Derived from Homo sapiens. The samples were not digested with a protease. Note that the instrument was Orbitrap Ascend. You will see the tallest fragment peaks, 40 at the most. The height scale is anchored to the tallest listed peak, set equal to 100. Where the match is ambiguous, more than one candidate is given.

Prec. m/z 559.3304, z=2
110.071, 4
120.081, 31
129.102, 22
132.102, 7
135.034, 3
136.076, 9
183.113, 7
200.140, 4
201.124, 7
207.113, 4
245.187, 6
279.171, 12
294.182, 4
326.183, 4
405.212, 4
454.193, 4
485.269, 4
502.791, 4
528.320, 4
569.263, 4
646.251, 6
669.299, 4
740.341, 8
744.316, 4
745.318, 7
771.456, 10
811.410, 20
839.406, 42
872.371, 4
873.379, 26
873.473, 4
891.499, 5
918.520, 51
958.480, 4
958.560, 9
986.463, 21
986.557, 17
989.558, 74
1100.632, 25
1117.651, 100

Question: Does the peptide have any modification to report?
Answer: Nope.

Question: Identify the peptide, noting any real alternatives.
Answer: KAFSRPWLL
Chance of being right: 0.99

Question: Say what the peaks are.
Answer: 132.102 = y1, 245.187 = y2, 528.320 = y4, 771.456 = y6, 918.520 = y7, 989.558 = y8, 200.140 = b2, 873.473 = b7, 986.557 = b8, 183.113 = b2-NH3, 485.269 = b8-NH3++, 958.560 = a8, 1117.651 = precursor, 120.081 = immonium F

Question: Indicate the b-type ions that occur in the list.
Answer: b2, b7 and b8.

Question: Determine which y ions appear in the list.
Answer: y1, y2, y4, y6, y7 and y8.

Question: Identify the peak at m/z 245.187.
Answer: The ion observed at m/z 245.187 is y2. It represents the last 2 residues (LL), charge 1+.

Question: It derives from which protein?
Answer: Zinc finger protein SNAI1 (SNAI1, O95863), residues 187 to 195; it is shared, with other genes numbering 4.